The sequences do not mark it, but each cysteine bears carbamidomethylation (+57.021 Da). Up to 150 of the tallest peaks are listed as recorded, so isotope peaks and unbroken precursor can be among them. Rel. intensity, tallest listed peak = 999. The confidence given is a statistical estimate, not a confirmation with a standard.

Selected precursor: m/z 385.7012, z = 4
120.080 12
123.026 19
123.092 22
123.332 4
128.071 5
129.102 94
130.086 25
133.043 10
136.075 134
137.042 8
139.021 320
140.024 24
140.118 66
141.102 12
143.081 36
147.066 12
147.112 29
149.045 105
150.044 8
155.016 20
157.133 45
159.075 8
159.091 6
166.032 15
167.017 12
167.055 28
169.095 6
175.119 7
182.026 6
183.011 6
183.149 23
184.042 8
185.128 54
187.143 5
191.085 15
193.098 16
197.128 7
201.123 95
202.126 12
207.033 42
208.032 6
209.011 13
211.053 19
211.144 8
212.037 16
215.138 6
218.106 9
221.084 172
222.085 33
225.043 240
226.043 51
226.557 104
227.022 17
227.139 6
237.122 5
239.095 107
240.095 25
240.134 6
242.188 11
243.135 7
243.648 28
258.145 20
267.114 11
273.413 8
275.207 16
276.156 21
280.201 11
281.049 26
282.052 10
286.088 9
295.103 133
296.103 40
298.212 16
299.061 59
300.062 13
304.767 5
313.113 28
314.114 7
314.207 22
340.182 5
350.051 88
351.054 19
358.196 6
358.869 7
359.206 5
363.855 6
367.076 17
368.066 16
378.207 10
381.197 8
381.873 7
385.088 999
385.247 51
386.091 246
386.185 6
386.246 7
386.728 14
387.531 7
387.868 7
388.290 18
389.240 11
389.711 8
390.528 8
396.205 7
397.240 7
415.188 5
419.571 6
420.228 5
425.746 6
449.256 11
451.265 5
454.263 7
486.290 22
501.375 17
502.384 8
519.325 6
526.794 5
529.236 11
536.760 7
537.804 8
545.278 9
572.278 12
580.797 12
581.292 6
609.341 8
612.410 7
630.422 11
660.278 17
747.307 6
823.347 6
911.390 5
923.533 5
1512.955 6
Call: SMREEGGYEIIKK (0.90)
Modifications: none | Formula: C66H110N18O22S | Mass error: -0.4 ppm | Share of listed intensity explained: 9% | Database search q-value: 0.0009 | Measured neutral mass: 1538.776 Da | Stretches of unproven order: S1-E5
Peak labels:
y1	147.112
y2	275.207
y3	388.290
y4	501.375
y5	630.422
y6 2+	397.240
y8 2+	454.263
b7	747.307
y1-H2O	129.102
y1-NH3	130.086
y5-H2O	612.410
a2	191.085
precursor-H2O 4+	381.197
imm(Y)	136.075

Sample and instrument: The sample was sourced from Arabidopsis thaliana. Cleavage enzyme: trypsin. Tandem mass spectra were obtained on Orbitrap Exploris 480 by means of HCD fragmentation.